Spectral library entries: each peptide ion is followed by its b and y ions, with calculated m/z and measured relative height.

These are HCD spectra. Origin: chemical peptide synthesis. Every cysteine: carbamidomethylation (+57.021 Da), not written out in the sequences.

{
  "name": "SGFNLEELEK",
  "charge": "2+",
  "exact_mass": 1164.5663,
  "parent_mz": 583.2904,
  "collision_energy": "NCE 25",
  "data": [[145.0608,21,"b2"],[147.1128,26,"y1"],[276.1554,22,"y2"],[292.1292,40,"b3"],[380.7080,1,"y6^2"],[389.2395,19,"y3"],[406.1721,25,"b4"],[437.7295,5,"y7^2"],[511.2637,53,"y8^2"],[518.2820,32,"y4"],[519.2562,17,"b5"],[539.7744,4,"y9^2"],[647.3246,100,"y5"],[760.4087,63,"y6"],[777.3414,3,"b7"],[874.4517,90,"y7"],[890.4254,2,"b8"],[1019.4680,2,"b9"],[1021.5201,13,"y8"],[1078.5415,5,"y9"]]
}

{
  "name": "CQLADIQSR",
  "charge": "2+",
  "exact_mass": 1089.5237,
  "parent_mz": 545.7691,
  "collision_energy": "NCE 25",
  "data": [[175.1190,2,"y1"],[262.1510,7,"y2"],[289.0965,70,"b2"],[390.2096,13,"y3"],[401.7245,2,"y7^2"],[402.1806,32,"b3"],[465.7538,2,"y8^2"],[473.2177,9,"b4"],[503.2936,20,"y4"],[588.2446,6,"b5"],[618.3206,39,"y5"],[689.3577,79,"y6"],[701.3287,2,"b6"],[802.4418,100,"y7"],[829.3873,1,"b7"],[930.5003,3,"y8"]]
}

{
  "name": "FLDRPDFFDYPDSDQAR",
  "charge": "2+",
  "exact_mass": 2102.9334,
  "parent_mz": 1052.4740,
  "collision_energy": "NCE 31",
  "data": [[175.1190,23,"y1"],[246.1561,5,"y2"],[261.1598,6,"b2"],[374.2146,63,"y3"],[376.1867,4,"b3"],[489.2416,2,"y4"],[532.2878,24,"b4"],[576.2736,69,"y5"],[577.2693,13,"b9^2"],[691.3005,3,"y6"],[744.3675,62,"b6"],[786.8337,2,"y13^2"],[788.3533,17,"y7"],[864.8843,38,"y14^2"],[891.4359,5,"b7"],[922.3977,3,"y15^2"],[951.4166,100,"y8"],[1038.5044,4,"b8"],[1066.4436,7,"y9"],[1153.5312,100,"b9"],[1213.5120,6,"y10"],[1316.5946,16,"b10"],[1360.5804,31,"y11"],[1475.6074,2,"y12"],[1528.6743,29,"b12"],[1572.6602,16,"y13"],[1615.7063,1,"b13"],[1730.7333,20,"b14"],[1858.7919,1,"b15"],[1929.8290,3,"b16"]]
}

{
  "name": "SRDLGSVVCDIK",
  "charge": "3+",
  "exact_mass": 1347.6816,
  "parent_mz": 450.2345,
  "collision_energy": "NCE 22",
  "data": [[147.1128,4,"y1"],[236.6293,1,"b4^2"],[244.1404,1,"b2"],[260.1969,16,"y2"],[265.1401,1,"b5^2"],[268.1309,4,"y4^2"],[308.6561,5,"b6^2"],[317.6651,24,"y5^2"],[358.1903,5,"b7^2"],[359.1674,2,"b3"],[367.1993,8,"y6^2"],[375.2238,4,"y3"],[407.7245,2,"b8^2"],[410.7153,2,"y7^2"],[439.2260,1,"y8^2"],[472.2514,4,"b4"],[529.2729,17,"b5"],[535.2545,64,"y4"],[545.2533,1,"b10^2"],[616.3049,55,"b6"],[634.3229,100,"y5"],[715.3734,42,"b7"],[733.3913,12,"y6"],[814.4418,3,"b8"],[820.4233,3,"y7"],[877.4448,1,"y8"],[1089.4994,1,"b10"]]
}

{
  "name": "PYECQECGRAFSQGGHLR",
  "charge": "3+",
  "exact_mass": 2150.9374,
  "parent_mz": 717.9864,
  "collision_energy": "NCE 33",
  "data": [[175.1190,25,"y1"],[241.6453,1,"y4^2"],[261.1234,36,"b2"],[288.2030,4,"y2"],[334.1854,1,"y6^2"],[377.7014,1,"y7^2"],[390.1660,15,"b3"],[425.2619,3,"y3"],[482.2834,3,"y4"],[539.3049,10,"y5"],[550.1966,4,"b4"],[564.8047,3,"y10^2"],[590.7291,2,"b9^2"],[593.3154,10,"y11^2"],[626.2477,1,"b10^2"],[667.3634,5,"y6"],[673.3307,24,"y12^2"],[737.8521,22,"y13^2"],[754.3954,11,"y7"],[801.8813,21,"y14^2"],[807.3272,1,"b13^2"],[881.8967,62,"y15^2"],[901.4639,10,"y8"],[932.8781,1,"b16^2"],[946.4180,100,"y16^2"],[972.5010,10,"y9"],[1027.9496,81,"y17^2"]]
}

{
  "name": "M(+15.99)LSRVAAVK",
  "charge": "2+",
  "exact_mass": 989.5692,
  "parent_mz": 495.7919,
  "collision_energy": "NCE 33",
  "data": [[147.1128,100,"y1"],[244.1656,4,"y5^2"],[246.1812,16,"y2"],[317.2183,5,"y3"],[337.6863,13,"b6^2"],[373.2049,6,"b7^2"],[388.2554,12,"y4"],[603.3283,3,"b5"],[674.3654,9,"b6"],[730.4570,15,"y7"],[745.4025,88,"b7"],[844.4709,28,"b8"]]
}

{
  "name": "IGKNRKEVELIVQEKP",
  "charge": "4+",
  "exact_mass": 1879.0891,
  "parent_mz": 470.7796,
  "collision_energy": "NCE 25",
  "data": [[116.0706,5,"y1"],[171.1128,2,"b2"],[244.1656,4,"y2"],[251.1370,3,"y4^2"],[300.6712,15,"y5^2"],[357.2133,1,"y6^2"],[373.2082,7,"y3"],[389.8997,10,"b10^3"],[413.2507,1,"b4"],[413.7483,1,"b7^2"],[413.7553,1,"y7^2"],[427.5944,7,"b11^3"],[460.6172,2,"b12^3"],[463.2825,1,"b8^2"],[501.2667,28,"y4"],[527.8038,12,"b9^2"],[527.8108,12,"y9^2"],[569.3518,2,"b5"],[584.3458,100,"b10^2"],[589.6756,2,"y15^3"],[600.3351,29,"y5"],[640.8879,80,"b11^2"],[690.4221,10,"b12^2"],[713.4192,2,"y6"],[754.4514,1,"b13^2"],[818.9727,1,"b14^2"],[925.5578,1,"b8"],[1054.6003,1,"b9"],[1054.6143,1,"y9"]]
}

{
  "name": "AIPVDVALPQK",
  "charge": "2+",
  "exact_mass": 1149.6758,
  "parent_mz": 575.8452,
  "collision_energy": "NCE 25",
  "data": [[147.1128,1,"y1"],[185.1284,5,"b2"],[372.2242,6,"y3"],[483.7846,100,"y9^2"],[485.3082,2,"y4"],[556.3453,3,"y5"],[595.3450,3,"b6"],[655.4138,2,"y6"],[770.4407,14,"y7"],[869.5091,3,"y8"],[966.5618,17,"y9"]]
}

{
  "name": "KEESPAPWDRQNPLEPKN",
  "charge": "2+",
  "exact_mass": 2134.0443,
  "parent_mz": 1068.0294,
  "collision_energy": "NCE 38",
  "data": [[133.0608,4,"y1"],[258.1448,15,"b2"],[261.1557,56,"y2"],[358.2085,100,"y3"],[387.1874,10,"b3"],[474.2195,18,"b4"],[487.2511,4,"y4"],[642.3093,16,"b6"],[697.3879,9,"y6"],[719.8391,14,"b12^2"],[768.3655,9,"b13^2"],[811.4308,7,"y7"],[831.4233,4,"y14^2"],[889.4288,5,"b15^2"],[1040.4684,7,"b9"],[1095.5906,12,"y9"],[1438.6710,7,"b12"]]
}